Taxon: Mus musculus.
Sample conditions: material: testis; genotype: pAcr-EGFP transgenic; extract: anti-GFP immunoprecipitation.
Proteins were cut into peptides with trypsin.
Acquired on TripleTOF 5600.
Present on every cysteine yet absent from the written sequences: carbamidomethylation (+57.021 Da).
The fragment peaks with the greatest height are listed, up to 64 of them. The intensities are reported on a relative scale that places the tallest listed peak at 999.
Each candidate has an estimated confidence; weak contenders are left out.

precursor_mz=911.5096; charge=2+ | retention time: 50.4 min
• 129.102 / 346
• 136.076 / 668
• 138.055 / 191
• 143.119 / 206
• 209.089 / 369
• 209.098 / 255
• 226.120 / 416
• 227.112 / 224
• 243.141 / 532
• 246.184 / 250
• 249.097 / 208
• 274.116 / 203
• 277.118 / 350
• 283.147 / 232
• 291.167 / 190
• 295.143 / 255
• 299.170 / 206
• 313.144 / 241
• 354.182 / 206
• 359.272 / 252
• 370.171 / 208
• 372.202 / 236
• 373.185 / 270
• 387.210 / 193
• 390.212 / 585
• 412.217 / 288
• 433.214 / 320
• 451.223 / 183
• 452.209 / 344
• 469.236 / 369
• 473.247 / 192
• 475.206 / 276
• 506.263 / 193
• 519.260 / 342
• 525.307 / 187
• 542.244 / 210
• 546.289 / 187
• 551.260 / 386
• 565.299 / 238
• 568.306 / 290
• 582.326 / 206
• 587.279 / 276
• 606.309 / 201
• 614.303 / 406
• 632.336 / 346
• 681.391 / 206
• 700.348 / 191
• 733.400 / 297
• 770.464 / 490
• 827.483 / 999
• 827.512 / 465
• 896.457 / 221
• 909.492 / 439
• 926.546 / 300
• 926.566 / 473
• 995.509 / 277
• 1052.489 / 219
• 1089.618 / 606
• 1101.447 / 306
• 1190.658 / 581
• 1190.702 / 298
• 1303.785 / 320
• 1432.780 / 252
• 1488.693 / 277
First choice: NKFELTYVGPSQVIVK, near certain, 99%
Elemental formula: C85H136N20O24
Error: +0.6 ppm
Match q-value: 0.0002
From protein: Intraflagellar transport protein 172 homolog (Ift172, Q6VH22)
Position in protein: 324-339
Protein's organism: Mus musculus
Neutral mass: 1821.005 Da
Peak assignments:
129.102,y1-H2O
136.076,imm(Y)
226.120,b2-NH3
243.141,b2
246.184,y2
359.272,y3
370.171,internal-GPSQ
372.202,b3-H2O
373.185,b3-NH3
390.212,b3
412.217,internal-PSQV
519.260,b4
632.336,b5
733.400,b6
770.464,y7
827.512,y8
896.457,b7
926.566,y9
995.509,b8
1089.618,y10
1190.658,y11
1303.785,y12
1432.780,y13